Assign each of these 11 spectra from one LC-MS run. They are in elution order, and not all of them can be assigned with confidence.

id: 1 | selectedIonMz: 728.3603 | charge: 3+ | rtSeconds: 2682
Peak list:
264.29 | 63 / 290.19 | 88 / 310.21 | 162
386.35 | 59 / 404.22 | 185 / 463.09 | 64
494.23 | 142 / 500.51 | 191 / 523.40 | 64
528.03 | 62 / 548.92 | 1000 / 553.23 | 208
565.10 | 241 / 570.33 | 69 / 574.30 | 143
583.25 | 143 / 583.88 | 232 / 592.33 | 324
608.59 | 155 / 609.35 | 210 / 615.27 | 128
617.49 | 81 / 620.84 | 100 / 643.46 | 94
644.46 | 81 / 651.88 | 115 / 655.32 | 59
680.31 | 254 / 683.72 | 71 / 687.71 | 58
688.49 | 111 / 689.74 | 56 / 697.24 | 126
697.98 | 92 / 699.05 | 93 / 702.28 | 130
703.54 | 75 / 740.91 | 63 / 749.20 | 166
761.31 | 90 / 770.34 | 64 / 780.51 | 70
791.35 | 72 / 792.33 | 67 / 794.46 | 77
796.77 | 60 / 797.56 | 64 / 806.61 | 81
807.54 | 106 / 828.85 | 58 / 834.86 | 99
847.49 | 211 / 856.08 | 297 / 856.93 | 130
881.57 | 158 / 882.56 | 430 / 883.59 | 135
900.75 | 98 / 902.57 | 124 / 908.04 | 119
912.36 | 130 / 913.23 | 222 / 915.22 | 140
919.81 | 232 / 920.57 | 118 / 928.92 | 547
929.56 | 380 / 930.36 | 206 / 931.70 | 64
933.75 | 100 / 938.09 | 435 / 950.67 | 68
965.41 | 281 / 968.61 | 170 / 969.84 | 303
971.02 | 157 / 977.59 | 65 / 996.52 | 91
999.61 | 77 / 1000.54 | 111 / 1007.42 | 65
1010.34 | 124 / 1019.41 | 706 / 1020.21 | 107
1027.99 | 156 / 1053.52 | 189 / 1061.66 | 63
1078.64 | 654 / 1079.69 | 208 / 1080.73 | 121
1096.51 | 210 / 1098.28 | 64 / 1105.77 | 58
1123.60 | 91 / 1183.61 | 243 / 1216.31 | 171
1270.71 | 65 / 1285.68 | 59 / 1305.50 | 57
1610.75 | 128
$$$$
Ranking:
  [Formyl]-NLASRPYTFHSHGITYYK	0.85
  anything else	0.15
Mods: formylation on the N-terminus | Chemical formula: C101H143N27O28 | Monoisotopic mass: 2182.0596 Da | Matched intensity: 26% | Bond coverage: 11 of 17 | Order taken from the database: N1-A3, S4-R5, P6-T8, H12-G13
Matched peaks: {"1019.41": "b17^2+", "1078.64": "b9", "928.92": "y15^2+", "856.08": "b15^2+", "553.23": "y9^2+ or b5-NH3", "1079.69": "b9 isotope", "968.61": "y8", "749.20": "b13^2+", "310.21": "y2", "881.57": "y7", "608.59": "b10^2+", "574.30": "y4", "651.88": "b11^2+", "807.54": "y13^2+", "570.33": "b5", "931.70": "b8", "1285.68": "b11-NH3", "1105.77": "y9"}

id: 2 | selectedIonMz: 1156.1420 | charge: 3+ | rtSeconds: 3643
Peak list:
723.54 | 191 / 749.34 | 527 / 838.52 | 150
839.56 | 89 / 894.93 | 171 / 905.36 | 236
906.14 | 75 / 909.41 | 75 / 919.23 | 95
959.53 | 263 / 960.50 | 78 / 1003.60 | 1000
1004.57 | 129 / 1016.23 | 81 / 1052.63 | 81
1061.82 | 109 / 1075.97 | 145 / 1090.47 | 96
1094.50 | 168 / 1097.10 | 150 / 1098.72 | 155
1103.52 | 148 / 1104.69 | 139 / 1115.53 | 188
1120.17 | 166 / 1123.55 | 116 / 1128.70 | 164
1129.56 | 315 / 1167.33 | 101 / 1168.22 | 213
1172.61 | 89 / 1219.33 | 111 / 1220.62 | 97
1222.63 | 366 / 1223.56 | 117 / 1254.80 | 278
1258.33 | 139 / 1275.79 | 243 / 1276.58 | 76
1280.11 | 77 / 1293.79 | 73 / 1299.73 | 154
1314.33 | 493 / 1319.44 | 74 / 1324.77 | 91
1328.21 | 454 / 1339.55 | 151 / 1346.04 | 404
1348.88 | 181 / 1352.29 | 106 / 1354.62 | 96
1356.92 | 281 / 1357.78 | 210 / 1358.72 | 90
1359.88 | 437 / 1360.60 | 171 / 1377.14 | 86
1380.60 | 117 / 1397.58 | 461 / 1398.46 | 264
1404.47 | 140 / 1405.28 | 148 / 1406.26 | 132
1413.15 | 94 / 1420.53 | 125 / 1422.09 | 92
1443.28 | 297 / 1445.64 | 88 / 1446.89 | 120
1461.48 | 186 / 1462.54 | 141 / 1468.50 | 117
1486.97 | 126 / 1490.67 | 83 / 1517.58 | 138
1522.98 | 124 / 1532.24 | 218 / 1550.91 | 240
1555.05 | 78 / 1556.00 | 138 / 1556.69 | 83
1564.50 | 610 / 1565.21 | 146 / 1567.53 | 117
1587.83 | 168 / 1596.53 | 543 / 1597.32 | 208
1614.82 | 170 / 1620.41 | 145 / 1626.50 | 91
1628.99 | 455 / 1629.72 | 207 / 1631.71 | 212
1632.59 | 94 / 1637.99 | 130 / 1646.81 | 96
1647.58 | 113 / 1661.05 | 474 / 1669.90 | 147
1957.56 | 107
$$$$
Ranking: none found

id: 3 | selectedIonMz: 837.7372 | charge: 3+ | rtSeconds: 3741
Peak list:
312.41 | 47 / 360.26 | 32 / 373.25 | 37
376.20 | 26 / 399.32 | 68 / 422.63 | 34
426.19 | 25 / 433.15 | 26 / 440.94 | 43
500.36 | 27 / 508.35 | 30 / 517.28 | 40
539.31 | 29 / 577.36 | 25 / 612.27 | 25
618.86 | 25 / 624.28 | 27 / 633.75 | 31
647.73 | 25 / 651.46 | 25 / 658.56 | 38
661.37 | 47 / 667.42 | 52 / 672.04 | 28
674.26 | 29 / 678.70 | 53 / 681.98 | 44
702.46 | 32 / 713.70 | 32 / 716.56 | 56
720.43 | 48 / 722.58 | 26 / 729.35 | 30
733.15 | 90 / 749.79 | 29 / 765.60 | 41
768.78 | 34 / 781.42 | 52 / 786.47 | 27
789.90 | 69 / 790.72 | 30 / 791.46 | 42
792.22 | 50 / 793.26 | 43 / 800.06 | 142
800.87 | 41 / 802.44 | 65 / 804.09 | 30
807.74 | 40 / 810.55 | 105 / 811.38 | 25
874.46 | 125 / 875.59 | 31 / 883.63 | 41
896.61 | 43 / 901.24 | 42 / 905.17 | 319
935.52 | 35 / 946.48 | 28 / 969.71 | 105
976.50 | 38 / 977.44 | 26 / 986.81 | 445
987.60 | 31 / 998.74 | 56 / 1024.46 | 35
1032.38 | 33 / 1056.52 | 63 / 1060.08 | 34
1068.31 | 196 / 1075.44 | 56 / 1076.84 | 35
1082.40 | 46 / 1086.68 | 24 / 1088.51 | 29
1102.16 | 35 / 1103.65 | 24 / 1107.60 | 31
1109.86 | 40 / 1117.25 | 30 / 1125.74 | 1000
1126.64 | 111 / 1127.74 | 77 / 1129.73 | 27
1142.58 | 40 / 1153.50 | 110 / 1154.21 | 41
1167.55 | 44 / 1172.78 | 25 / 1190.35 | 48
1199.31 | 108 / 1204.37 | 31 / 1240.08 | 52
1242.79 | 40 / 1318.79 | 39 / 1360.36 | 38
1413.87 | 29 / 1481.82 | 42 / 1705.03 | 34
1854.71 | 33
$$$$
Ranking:
  IM[Oxidation]DYYETNSQC[Carbamidomethyl]SKPGIVFITK selected as M+1	0.99
Mods: oxidation on M2 and carbamidomethylation on C11 | Chemical formula: C111H172N26O36S2 | Monoisotopic mass: 2509.1869 Da | Matched intensity: 44% | Bond coverage: 11 of 20 | Order taken from the database: E6-T7, S9-K13, P14-G15, I16-V17, I19-K21
Matched peaks: {"1125.74": "y19^2+", "986.81": "y17^2+", "905.17": "y16^2+", "1068.31": "y18^2+", "800.06": "y20^3+", "874.46": "y8", "1199.31": "y20^2+", "733.15": "y13^2+", "789.90": "y14^2+", "1075.44": "b18^2+", "720.43": "y6", "875.59": "y8 isotope", "508.35": "y4", "539.31": "b4", "376.20": "b3"}

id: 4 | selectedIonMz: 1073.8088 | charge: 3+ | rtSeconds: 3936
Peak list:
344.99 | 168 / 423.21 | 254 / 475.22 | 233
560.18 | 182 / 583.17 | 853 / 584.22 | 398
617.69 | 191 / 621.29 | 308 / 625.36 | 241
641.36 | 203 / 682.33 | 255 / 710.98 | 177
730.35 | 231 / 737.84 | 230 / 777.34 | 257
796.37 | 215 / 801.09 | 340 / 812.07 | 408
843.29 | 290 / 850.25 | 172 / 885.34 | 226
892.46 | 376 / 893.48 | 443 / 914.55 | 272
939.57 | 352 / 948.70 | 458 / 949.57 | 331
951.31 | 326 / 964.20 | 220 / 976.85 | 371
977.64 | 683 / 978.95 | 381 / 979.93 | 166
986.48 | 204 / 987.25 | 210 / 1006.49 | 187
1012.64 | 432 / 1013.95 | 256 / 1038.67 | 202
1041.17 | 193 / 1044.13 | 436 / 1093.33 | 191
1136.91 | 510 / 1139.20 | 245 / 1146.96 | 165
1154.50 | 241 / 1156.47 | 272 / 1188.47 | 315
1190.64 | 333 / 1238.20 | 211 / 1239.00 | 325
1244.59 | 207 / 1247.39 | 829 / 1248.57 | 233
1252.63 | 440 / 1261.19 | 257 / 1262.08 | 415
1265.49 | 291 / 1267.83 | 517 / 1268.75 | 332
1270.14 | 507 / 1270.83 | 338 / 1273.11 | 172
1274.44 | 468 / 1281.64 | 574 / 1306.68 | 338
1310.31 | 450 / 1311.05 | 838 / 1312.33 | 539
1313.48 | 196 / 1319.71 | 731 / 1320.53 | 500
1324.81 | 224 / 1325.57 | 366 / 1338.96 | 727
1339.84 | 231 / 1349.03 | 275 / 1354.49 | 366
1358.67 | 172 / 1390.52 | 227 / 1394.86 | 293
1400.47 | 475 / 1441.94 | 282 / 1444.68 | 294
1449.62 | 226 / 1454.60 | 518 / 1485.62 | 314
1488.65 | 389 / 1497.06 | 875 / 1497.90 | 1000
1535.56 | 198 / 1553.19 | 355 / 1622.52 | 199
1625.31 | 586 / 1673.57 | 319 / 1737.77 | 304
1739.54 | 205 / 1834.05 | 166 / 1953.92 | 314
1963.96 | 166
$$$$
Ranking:
  VQSTELC[Carbamidomethyl]AGHLAGGTDSC[Carbamidomethyl]QGD[Dehydrated]SGGPLVC[Carbamidomethyl]FEK	0.50
  VQSTELC[Carbamidomethyl]AGHLAGGTDS[Dehydrated]C[Carbamidomethyl]QGDSGGPLVC[Carbamidomethyl]FEK	0.15
  VQSTELC[Carbamidomethyl]AGHLAGGTD[Dehydrated]SC[Carbamidomethyl]QGDSGGPLVC[Carbamidomethyl]FEK	0.10
  VQSTELC[Carbamidomethyl]AGHLAGGTDSC[Carbamidomethyl]QGDS[Dehydrated]GGPLVC[Carbamidomethyl]FEK	0.05
  anything else	0.20
Too few site-determining ions to place the modification firmly.
Matched peaks (top candidate): {"1497.06": "y29^2+", "583.17": "y4", "1247.39": "y12", "1281.64": "y25^2+", "948.70": "y18^2+", "1012.64": "y20^2+", "812.07": "y15^2+", "584.22": "y4 isotope", "892.46": "y7", "976.85": "y19^2+", "1190.64": "y11", "1737.77": "y16", "843.29": "b17^2+", "777.34": "y6-H2O", "682.33": "y5", "423.21": "y3", "475.22": "y8^2+", "1248.57": "y12 isotope", "1390.52": "b28-NH3^2+ or b28-H2O^2+", "1324.81": "b13", "987.25": "b19^2+", "641.36": "b6-NH3", "1622.52": "y15", "1535.56": "y14", "1093.33": "y10", "1006.49": "y9"}

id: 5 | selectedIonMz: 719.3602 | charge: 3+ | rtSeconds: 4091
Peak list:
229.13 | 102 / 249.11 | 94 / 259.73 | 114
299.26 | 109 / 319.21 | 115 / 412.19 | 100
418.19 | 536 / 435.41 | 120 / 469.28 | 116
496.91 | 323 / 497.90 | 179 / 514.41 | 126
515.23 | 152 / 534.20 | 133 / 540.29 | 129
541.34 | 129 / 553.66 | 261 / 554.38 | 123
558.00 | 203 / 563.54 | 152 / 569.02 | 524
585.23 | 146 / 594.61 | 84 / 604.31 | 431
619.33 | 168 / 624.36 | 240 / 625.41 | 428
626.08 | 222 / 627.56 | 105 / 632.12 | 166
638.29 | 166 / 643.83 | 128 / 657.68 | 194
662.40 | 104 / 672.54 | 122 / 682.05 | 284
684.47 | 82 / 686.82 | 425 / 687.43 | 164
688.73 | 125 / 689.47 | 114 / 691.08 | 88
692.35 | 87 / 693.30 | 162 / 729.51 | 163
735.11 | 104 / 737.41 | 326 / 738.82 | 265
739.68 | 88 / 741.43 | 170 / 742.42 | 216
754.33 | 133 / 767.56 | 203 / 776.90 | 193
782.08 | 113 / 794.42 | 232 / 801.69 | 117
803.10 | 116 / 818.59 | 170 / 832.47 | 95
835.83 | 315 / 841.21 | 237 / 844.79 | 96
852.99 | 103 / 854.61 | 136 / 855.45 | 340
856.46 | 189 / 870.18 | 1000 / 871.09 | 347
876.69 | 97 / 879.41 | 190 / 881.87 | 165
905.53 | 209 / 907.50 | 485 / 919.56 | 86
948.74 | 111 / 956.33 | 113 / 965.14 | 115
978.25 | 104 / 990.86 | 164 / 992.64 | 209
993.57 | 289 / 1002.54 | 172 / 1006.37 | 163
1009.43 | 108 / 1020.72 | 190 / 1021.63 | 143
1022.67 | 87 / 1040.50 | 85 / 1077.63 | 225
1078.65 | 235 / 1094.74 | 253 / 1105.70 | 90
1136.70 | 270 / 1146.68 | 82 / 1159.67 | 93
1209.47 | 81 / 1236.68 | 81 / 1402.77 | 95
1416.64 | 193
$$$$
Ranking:
  [Formyl]-AEEEHLGILGPQLHADVGDK	0.65
  anything else	0.35
Matched peaks: {"870.18": "b16^2+", "418.19": "y4", "569.02": "y11^2+", "907.50": "b8", "604.31": "y6", "625.41": "y12^2+", "686.82": "y19^3+", "737.41": "b6", "835.83": "y16^2+", "682.05": "y13^2+", "1136.70": "y11", "624.36": "b5", "794.42": "b7", "1077.63": "b10", "776.90": "b14^2+", "1002.54": "b9-H2O", "741.43": "y7", "854.61": "y8", "540.29": "y10^2+", "469.28": "b4-H2O", "319.21": "y3", "229.13": "b2", "919.56": "b17^2+"}

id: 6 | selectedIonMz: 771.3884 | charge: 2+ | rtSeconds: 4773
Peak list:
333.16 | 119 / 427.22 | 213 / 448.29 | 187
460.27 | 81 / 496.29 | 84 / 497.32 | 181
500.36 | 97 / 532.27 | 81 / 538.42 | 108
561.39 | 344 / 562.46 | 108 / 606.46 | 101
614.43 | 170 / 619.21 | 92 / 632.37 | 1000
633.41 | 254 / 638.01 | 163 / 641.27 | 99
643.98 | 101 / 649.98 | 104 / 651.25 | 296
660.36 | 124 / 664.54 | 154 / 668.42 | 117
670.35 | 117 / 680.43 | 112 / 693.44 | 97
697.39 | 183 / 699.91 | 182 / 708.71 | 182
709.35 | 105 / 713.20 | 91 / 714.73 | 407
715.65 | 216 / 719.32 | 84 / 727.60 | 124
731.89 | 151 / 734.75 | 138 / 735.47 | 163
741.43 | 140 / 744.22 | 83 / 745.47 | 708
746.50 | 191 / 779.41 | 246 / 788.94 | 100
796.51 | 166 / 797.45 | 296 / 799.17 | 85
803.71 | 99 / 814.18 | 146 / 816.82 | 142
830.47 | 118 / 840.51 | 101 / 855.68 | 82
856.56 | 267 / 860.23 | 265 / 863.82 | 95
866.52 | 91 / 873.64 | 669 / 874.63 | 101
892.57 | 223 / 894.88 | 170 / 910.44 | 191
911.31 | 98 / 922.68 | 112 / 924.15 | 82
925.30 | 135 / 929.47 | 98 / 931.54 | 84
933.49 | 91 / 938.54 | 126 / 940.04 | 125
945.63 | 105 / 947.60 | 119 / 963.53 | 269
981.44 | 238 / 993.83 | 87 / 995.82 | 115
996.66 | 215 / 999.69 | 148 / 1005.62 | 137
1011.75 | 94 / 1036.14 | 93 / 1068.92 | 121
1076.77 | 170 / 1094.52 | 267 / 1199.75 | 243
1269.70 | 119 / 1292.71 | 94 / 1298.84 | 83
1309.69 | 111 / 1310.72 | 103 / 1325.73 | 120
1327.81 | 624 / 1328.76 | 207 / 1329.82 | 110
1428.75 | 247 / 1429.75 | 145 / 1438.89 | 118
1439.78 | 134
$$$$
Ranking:
  ITEN[Ammonia-loss]DIQIALDDAK	0.70
  anything else	0.30
Matched peaks: {"632.37": "y6", "745.47": "y7", "873.64": "y8", "1327.81": "y12", "714.73": "y13^2+", "561.39": "y5", "797.45": "b7", "963.53": "b9-H2O", "633.41": "y6 isotope", "1428.75": "y13", "779.41": "b7-H2O", "1328.76": "y12 isotope", "746.50": "y7 isotope", "910.44": "b8", "448.29": "y4", "664.54": "y12^2+", "1429.75": "y13 isotope", "333.16": "y3", "1309.69": "y12-H2O", "562.46": "y5 isotope", "874.63": "y8 isotope", "911.31": "b8 isotope"}

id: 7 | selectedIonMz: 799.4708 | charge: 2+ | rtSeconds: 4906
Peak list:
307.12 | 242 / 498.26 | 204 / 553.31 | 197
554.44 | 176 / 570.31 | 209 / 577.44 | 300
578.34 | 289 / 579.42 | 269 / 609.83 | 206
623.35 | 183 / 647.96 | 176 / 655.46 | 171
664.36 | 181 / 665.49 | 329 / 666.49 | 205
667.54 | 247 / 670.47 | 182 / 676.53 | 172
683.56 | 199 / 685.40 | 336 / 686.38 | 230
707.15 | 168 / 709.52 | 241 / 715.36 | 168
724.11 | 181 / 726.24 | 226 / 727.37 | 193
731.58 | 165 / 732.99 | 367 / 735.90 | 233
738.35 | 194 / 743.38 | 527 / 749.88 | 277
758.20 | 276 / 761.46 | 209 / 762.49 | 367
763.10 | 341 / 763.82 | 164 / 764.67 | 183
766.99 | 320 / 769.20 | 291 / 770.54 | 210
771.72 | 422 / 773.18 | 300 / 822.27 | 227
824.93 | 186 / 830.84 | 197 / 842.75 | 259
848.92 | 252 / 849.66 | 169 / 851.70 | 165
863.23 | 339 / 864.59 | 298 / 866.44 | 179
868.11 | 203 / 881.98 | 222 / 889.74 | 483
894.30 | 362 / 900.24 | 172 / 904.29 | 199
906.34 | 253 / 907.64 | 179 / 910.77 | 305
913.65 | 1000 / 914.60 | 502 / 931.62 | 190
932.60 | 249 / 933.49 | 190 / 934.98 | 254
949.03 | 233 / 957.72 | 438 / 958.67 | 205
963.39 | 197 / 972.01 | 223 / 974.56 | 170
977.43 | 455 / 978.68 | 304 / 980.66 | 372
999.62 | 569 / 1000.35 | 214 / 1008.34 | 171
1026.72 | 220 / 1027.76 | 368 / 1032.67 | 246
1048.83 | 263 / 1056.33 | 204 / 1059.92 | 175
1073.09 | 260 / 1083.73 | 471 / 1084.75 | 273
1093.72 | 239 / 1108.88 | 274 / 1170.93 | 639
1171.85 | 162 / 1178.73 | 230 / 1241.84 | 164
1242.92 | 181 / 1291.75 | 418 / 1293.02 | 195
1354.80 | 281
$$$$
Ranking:
  KDIASGLIGPLIIC[Carbamidomethyl]K	0.99
Mods: carbamidomethylation on C14 | Chemical formula: C72H128N18O20S | Monoisotopic mass: 1596.9273 Da | Matched intensity: 21% | Bond coverage: 9 of 14 | Order taken from the database: K1-D2, I8-G9, P10-I12, C14-K15
Matched peaks: {"913.65": "y8", "1170.93": "y11", "743.38": "y6", "914.60": "y8 isotope", "1083.73": "y10", "1291.75": "b13", "685.40": "b7", "1354.80": "y13", "1084.75": "y10 isotope", "307.12": "y2", "1178.73": "b12", "1026.72": "y9", "498.26": "b5-NH3", "1241.84": "y12", "1171.85": "y11 isotope"}

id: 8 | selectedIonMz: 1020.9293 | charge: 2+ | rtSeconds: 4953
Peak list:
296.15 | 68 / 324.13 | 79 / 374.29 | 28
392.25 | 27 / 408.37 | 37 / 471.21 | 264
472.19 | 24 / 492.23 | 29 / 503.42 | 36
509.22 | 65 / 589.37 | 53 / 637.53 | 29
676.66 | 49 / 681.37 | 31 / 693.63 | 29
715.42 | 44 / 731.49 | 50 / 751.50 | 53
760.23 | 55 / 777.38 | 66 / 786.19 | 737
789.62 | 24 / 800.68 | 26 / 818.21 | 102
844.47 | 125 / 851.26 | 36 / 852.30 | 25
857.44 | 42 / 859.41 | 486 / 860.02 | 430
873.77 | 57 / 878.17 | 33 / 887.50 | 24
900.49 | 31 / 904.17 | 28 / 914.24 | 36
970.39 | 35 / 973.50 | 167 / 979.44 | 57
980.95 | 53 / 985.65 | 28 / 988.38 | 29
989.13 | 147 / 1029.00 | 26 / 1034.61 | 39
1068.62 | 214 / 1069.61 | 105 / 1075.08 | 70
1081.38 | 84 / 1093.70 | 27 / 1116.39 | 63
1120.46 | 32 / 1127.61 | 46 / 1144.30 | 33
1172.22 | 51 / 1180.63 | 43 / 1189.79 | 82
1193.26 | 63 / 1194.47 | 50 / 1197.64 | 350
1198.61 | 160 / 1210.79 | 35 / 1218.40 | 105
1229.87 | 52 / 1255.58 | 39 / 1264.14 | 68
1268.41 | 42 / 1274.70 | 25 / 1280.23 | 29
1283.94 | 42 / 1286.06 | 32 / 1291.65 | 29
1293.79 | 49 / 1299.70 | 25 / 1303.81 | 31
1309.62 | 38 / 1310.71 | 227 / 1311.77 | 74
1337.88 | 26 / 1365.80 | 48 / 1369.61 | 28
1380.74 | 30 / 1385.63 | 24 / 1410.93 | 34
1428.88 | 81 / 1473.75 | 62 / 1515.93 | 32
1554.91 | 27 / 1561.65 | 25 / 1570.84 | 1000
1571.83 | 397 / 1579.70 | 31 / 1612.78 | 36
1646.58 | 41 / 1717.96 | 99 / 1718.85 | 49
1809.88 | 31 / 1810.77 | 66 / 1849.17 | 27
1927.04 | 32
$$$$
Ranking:
  C[Carbamidomethyl]YFPYLEN[Ammonia-loss]GYNQNYGR	0.60
  C[Carbamidomethyl]YFPYLENGYN[Ammonia-loss]QNYGR	0.05
  anything else	0.35
Too few site-determining ions to place the modification firmly.
Matched peaks (top candidate): {"1570.84": "y13", "786.19": "y13^2+", "859.41": "y14^2+", "1571.83": "y13 isotope", "1197.64": "y10", "471.21": "b3", "1310.71": "y11", "1068.62": "y9", "973.50": "b7", "1198.61": "y10 isotope", "844.47": "b6", "1069.61": "y9 isotope", "1717.96": "y14", "324.13": "b2", "1311.77": "y11 isotope", "296.15": "a2", "509.22": "y4", "1473.75": "y12", "751.50": "y6", "731.49": "b5", "1718.85": "y14 isotope", "1127.61": "b9", "1180.63": "y10-NH3", "1809.88": "b14", "637.53": "y5", "472.19": "b3 isotope"}

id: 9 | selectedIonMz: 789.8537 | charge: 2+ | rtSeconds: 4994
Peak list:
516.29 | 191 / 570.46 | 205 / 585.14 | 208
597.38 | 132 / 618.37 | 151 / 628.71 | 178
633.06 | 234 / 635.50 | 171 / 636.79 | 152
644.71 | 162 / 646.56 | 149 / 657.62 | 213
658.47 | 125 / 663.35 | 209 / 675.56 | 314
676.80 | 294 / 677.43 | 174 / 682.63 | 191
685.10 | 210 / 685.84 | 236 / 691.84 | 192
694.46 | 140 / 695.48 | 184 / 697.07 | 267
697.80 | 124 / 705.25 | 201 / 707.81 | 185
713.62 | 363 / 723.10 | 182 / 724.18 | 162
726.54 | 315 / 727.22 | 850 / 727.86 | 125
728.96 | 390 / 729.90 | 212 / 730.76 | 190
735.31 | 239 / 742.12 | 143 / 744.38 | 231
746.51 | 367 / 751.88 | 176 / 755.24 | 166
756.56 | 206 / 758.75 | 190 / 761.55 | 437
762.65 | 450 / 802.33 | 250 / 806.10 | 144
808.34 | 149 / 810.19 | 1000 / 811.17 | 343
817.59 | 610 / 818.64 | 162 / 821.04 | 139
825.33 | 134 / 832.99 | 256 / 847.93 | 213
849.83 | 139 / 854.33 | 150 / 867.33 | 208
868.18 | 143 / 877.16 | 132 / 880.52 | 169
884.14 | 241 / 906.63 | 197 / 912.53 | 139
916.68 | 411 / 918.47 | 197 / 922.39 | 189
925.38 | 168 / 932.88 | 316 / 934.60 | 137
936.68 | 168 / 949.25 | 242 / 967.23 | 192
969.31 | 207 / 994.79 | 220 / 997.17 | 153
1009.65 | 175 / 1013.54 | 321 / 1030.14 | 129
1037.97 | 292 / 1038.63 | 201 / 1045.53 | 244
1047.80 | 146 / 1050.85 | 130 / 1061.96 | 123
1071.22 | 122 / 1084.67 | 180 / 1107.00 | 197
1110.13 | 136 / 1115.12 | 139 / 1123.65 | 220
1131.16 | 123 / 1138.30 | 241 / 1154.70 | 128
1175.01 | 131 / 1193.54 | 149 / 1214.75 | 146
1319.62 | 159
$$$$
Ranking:
  [Formyl]-TSTSEEVC[Carbamidomethyl]SFYLK	0.35
  anything else	0.65
Matched peaks: {"817.59": "y6", "762.65": "b7", "916.68": "y7", "1045.53": "y8", "744.38": "b7-H2O", "657.62": "y5", "663.35": "b6", "570.46": "y4", "516.29": "b5-H2O", "922.39": "b8", "1009.65": "b9", "818.64": "y6 isotope", "1319.62": "b11"}

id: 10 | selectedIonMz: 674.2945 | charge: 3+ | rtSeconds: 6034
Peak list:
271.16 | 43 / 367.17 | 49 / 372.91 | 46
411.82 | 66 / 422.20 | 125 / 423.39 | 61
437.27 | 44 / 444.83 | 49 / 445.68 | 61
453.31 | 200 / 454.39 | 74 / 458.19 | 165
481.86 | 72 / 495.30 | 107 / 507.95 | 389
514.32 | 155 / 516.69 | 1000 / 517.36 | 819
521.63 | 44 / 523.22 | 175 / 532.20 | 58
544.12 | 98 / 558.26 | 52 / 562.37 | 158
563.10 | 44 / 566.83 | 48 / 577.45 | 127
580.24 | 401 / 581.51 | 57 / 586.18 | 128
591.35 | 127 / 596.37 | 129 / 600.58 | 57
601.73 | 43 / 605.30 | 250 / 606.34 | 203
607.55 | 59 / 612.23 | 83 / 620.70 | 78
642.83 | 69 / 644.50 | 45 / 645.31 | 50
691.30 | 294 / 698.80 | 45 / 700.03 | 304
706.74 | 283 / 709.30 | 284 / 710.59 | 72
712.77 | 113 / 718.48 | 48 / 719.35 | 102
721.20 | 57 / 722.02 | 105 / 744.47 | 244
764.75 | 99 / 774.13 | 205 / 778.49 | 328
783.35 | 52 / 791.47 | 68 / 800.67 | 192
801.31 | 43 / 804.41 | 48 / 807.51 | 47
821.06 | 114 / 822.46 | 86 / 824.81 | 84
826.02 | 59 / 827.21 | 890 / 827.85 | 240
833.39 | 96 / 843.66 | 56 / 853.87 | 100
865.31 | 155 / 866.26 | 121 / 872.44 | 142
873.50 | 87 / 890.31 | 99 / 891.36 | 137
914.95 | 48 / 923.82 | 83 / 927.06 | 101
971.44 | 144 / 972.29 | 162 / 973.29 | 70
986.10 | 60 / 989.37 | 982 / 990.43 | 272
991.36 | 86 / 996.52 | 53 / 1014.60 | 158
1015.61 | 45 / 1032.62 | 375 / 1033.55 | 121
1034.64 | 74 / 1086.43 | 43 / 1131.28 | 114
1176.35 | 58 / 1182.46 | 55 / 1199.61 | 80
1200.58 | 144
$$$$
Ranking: unassigned

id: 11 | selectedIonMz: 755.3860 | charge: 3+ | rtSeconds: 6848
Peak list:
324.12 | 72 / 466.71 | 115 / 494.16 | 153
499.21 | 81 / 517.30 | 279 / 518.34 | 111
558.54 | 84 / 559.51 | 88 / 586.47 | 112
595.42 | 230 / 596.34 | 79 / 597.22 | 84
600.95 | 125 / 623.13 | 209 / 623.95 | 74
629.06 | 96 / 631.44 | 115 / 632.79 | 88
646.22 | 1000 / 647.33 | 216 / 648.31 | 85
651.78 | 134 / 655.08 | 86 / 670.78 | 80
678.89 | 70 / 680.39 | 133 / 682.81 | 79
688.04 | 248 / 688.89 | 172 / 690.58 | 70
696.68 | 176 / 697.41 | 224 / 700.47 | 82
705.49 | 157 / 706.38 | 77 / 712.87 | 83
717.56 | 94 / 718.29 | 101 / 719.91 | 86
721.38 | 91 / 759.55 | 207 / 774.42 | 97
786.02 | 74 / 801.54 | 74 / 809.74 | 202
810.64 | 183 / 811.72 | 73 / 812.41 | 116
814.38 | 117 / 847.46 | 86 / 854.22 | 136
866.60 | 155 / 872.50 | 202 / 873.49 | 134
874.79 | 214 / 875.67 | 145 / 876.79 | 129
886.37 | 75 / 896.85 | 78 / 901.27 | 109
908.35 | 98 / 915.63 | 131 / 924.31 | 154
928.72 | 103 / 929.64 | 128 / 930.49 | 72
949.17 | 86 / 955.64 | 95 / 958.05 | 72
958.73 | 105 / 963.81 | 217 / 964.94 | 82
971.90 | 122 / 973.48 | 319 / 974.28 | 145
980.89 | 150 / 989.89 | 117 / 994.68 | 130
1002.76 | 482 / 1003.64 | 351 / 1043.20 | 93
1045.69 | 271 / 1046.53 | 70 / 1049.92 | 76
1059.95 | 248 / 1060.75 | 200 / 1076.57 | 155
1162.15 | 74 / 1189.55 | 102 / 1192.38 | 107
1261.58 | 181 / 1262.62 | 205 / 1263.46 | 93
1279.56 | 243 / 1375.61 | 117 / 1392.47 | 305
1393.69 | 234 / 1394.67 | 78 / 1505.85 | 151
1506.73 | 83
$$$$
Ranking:
  LFPTVFDENESLLLEDNIR	0.99
Mods: none | Chemical formula: C102H158N24O34 | Monoisotopic mass: 2263.1372 Da | Matched intensity: 31% | Bond coverage: 9 of 18 | Order taken from the database: L1-F2, P3-V5, D7-S11, D16-I18
Matched peaks: {"646.22": "y5", "1002.76": "y17^2+", "1392.47": "b12", "517.30": "y4", "1045.69": "b18^2+", "1279.56": "b11", "647.33": "y5 isotope", "874.79": "b15^2+", "759.55": "y6", "872.50": "y7", "705.49": "b6", "1505.85": "b13", "854.22": "y14^2+", "873.49": "y7 isotope", "631.44": "b11-H2O^2+", "518.34": "y4 isotope", "1506.73": "b13 isotope", "499.21": "y4-H2O", "706.38": "b6 isotope"}

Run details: This sample is of Homo sapiens origin. Plasma immunodepleted of 14 abundant proteins (MARS-14), acetone precipitated, S-Trap trypsin digestion; nanoLC (125 min gradient, C18) on Orbitrap Elite, label-free quantification with MaxQuant. Recorded for this sample: material: blood plasma, immunodepleted of 14 abundant proteins. Enzyme used for proteolysis: trypsin. Spectra were acquired by CID fragmentation; the instrument was LTQ Orbitrap Elite. Fragment tolerance: 0.5 m/z.